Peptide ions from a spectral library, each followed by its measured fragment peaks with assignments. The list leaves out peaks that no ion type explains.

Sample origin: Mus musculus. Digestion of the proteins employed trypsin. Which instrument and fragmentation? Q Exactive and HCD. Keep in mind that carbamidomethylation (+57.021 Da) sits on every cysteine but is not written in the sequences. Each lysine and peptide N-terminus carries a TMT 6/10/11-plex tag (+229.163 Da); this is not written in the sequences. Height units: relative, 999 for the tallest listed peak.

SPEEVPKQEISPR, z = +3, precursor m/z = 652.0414
175.119	129	y1
230.170	999	whole tag
255.146	114	y2-NH3
289.208	138	a1
317.203	273	b1
356.145	83	internal-PEE
472.289	137	y4
543.298	81	b3
592.355	146	y8++
641.889	94	y9++
672.341	235	b4
741.915	125	b9++
771.410	81	b5
819.459	171	y12++
1183.703	74	y8
Est. probability: 0.99